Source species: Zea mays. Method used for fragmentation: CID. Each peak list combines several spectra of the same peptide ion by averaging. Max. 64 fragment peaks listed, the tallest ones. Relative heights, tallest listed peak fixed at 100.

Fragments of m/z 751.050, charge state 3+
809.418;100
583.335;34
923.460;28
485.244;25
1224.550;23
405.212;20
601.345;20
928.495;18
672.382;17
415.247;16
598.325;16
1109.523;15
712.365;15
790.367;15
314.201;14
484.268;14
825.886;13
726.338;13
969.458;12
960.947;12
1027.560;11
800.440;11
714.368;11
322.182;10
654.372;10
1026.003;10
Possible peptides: {"SLITSVAQQVDGENPNLYFR": "confident"}
Modifications: none | Calculated monoisotopic mass: 2250.1281 Da | Intensity explained: 98% | Bonds covered: 15 of 19
Peaks accounted for:
809.418;100 y6
583.335;34 b6-H2O
923.460;28 y7
485.244;25 y3
1224.550;23 y10
405.212;20 y6++
601.345;20 b6
928.495;18 b9
672.382;17 b7
415.247;16 b4
598.325;16 y4
1109.523;15 y9
712.365;15 y5
790.367;15 y13++
314.201;14 b3
484.268;14 b5-H2O
825.886;13 y14++
726.338;13 y12++
969.458;12 y17++
960.947;12 y17-NH3++
1027.560;11 b10
800.440;11 b8
714.368;11 ?
322.182;10 y2
654.372;10 b7-H2O
1026.003;10 y18++